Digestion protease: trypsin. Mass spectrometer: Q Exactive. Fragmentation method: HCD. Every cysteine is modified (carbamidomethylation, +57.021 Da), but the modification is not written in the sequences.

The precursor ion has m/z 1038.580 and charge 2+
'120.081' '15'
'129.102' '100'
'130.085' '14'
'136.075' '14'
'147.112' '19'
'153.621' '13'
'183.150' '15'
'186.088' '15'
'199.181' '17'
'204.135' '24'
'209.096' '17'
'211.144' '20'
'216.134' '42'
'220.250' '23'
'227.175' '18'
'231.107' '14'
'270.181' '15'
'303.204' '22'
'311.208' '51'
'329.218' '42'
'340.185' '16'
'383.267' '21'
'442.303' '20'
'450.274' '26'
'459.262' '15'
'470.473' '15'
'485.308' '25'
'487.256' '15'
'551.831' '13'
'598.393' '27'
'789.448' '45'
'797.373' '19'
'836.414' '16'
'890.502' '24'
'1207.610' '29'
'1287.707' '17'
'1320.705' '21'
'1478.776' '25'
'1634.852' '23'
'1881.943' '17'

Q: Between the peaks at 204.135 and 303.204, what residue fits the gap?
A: Spacing 99.069 -> valine (V), residue mass 99.068.

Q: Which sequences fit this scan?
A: SKLIGVSALSTETPLEFVGK
Estimated confidence: firm

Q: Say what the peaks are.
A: 120.081 -> F immonium | 129.102 -> y1-H2O+ | 130.085 -> y1-NH3+ | 147.112 -> y1+ | 183.150 -> internal PL-CO | 199.181 -> internal LI-CO | 204.135 -> y2+ | 211.144 -> internal PL | 216.134 -> b2+ | 227.175 -> internal LI | 270.181 -> internal IGV | 303.204 -> y3+ | 311.208 -> b3-H2O+ | 329.218 -> b3+ | 340.185 -> internal PLE | 383.267 -> internal LIGV | 442.303 -> b4+ | 450.274 -> y4+ | 487.256 -> internal PLEF | 598.393 -> b6+ | 789.448 -> y7+ | 890.502 -> y8+ | 1207.610 -> y11+ | 1287.707 -> b13+ | 1320.705 -> y12+ | 1478.776 -> y14+ | 1634.852 -> y16+

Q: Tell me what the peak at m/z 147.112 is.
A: The ion observed at m/z 147.112 is y1+. It represents the last residue (K), charge 1+.

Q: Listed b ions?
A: b2, b3, b4, b6 and b13.